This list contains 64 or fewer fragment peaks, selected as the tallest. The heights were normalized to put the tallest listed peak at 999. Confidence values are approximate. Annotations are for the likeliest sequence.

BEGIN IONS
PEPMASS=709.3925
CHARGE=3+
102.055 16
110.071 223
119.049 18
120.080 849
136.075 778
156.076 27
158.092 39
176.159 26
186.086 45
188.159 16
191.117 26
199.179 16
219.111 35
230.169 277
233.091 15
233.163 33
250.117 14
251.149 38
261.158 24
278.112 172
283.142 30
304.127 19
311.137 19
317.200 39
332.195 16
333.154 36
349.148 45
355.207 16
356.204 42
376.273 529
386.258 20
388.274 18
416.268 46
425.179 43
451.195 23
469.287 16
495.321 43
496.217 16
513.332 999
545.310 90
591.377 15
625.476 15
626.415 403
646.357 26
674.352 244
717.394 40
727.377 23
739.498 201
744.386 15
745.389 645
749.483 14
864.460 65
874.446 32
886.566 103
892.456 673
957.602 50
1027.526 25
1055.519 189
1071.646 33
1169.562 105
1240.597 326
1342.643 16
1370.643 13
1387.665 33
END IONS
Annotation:
376.27: y1 +K[TMT6plex]
513.33: y2 +H
626.42: y3 +L
739.50: y4 +L
886.57: y5 +F
957.60: y6 +A
1071.65: y7 +N
317.20: b1 +[TMT6plex]-S
416.27: b2 +V
545.31: b3 +E
674.35: b4 +E
745.39: b5 +A
892.46: b6 +F
1055.52: b7 +Y
1169.56: b8 +N
1240.60: b9 +A
1387.67: b10 +F
495.32: y2-H2O
727.38: b5-H2O
874.45: b6-H2O
1370.64: b10-NH3
388.27: a2
646.36: a4
717.39: a5
864.46: a6
1027.53: a7
158.09: int(NA-CO)
186.09: int(NA)
191.12: int(AF-CO)
219.11: int(AF)
233.16: int(FL-CO)
250.12: int(YN-CO)
251.15: int(LH)
261.16: int(FL)
278.11: int(YN)
283.14: int(FY-CO)
311.14: int(FY)
332.20: int(AFL)
333.15: int(NAF)
349.15: int(YNA)
425.18: int(FYN)
496.22: int(AFYN)
102.06: E immonium
110.07: H immonium
120.08: F immonium
136.08: Y immonium
230.17: cleaved tag
Match: [TMT6plex]-SVEEAFYNAFLLHK[TMT6plex]
Probability: 99%
Also possible: none
Mods: a TMT 6/10/11-plex tag on the N-terminus and a TMT 6/10/11-plex tag on K14
Calculated mass: 2125.1614 Da
Precursor mass error: -2.7 ppm
Matched intensity: 96%
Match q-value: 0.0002
From protein: Class II aldolase/adducin N-terminal domain-containing protein (NEMVEDRAFT_v1g204900, A7S0I0)
Protein positions: 396-409

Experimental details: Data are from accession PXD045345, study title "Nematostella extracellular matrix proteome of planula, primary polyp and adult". Sample: Nematostella vectensis. Recorded for this sample: material: decellularized mesoglea (extracellular matrix). Proteins were subjected to digestion with trypsin. Instrument for these spectra: Q Exactive.